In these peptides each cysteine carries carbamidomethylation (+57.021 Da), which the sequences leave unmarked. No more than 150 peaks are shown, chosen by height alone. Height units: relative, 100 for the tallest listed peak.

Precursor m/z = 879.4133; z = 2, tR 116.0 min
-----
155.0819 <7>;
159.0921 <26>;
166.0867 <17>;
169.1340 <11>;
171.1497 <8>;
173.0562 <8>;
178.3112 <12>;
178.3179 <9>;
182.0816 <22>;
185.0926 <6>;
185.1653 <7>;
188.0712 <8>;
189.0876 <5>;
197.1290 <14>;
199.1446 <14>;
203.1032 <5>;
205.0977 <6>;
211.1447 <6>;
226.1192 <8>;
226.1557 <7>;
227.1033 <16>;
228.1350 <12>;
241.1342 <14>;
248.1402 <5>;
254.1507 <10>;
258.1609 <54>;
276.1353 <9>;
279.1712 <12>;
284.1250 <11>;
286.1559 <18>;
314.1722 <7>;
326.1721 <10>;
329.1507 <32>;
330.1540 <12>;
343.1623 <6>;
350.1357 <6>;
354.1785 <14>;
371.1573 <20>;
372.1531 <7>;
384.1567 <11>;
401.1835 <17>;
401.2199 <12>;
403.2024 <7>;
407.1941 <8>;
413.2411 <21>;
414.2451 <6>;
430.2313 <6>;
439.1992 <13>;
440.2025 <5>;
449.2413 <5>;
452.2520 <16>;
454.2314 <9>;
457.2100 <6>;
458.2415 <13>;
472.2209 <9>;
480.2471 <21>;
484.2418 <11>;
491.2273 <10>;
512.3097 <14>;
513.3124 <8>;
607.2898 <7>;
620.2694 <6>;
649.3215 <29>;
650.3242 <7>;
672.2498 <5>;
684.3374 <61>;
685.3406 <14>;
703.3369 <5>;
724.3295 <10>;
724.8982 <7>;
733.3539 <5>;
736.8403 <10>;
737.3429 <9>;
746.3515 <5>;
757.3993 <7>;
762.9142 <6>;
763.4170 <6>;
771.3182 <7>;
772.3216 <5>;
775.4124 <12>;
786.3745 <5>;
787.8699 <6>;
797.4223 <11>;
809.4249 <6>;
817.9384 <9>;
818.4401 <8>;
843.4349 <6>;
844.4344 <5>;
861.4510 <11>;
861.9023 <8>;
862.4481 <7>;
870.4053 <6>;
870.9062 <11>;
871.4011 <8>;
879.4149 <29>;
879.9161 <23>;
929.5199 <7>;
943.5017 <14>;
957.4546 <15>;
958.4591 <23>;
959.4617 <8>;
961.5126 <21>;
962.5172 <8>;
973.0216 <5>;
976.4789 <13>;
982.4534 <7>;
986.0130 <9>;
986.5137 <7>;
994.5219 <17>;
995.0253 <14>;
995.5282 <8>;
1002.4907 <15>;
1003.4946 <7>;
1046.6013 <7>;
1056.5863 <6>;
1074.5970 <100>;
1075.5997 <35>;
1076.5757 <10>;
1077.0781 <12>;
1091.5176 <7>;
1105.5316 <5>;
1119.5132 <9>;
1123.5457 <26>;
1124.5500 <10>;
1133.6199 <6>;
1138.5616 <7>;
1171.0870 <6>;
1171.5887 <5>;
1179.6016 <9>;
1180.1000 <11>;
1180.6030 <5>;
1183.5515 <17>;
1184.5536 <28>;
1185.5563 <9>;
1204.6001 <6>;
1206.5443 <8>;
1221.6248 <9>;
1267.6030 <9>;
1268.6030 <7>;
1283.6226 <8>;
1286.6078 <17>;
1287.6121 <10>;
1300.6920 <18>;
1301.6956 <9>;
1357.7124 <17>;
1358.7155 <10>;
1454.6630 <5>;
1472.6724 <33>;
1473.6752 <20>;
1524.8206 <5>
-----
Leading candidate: WVDAYFDKIEHSTF
Certainty: very strong
Mods: none
Formula: C84H112N18O24
Precursor error: +1.3 ppm
Cleavages seen: 12 of 13
From protein: Low-density lipoprotein receptor-related protein 2 (LRP2, P98164)
Protein positions: 886-899
Protein's organism: Homo sapiens
Residues whose order the peaks leave open: H11-S12
Peak annotations: {"159.0921": "Imm-W", "166.0867": "y1", "258.1609": "a2", "286.1559": "b2", "350.1357": "int. DAY", "401.1835": "b3", "472.2209": "b4", "491.2273": "y4", "620.2694": "y5", "733.3539": "y6", "736.8403": "y12++", "737.3429": "y12++ 13C", "746.3515": "b12++", "786.3745": "y13++", "787.8699": "b13-H2O++", "843.4349": "y7-H2O", "844.4344": "y7-H2O 13C", "861.4510": "y7", "862.4481": "y7 13C", "870.4053": "prec-H2O++", "870.9062": "prec-NH3++", "871.4011": "prec-NH3++ 13C", "879.4149": "prec++", "879.9161": "prec++ 13C", "958.4591": "y8-H2O", "959.4617": "y8-H2O 13C", "976.4789": "y8", "1105.5316": "y9-H2O", "1123.5457": "y9", "1124.5500": "y9 13C", "1138.5616": "b9", "1267.6030": "b10", "1268.6030": "b10 13C", "1286.6078": "y10", "1287.6121": "y10 13C", "1454.6630": "y12-H2O", "1472.6724": "y12", "1473.6752": "y12 13C"}

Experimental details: The sample material stems from Homo sapiens. Recorded for this sample: method: Orbitrap Fusion Lumos, chymotrypsin digest, EThcD. Digest: chymotrypsin. The method of fragmentation was HCD.